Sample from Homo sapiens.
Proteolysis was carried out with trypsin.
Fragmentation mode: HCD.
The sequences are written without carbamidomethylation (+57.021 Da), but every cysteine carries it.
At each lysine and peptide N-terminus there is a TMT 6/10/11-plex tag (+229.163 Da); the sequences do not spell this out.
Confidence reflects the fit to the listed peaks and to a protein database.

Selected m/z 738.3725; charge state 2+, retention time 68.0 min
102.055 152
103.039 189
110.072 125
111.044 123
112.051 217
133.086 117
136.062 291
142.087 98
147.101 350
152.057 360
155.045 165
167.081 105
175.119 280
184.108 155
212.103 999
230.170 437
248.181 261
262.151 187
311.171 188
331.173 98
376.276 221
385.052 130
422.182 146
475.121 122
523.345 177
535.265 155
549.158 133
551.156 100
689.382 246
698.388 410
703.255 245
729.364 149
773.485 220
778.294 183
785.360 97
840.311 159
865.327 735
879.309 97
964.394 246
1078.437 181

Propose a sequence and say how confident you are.
DY[Phospho]DHLFK
Probability: 0.98

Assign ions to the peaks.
[(110.072, "imm H"), (230.170, "whole tag"), (376.276, "y1"), (523.345, "y2"), (689.382, "precursor-98^2+"), (703.255, "b3"), (729.364, "precursor-18^2+"), (773.485, "y4"), (840.311, "b4")]

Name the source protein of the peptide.
Ras-related protein Rab-35 (RAB35, Q15286), residues 4 to 10.

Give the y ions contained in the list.
y1, y2 and y4.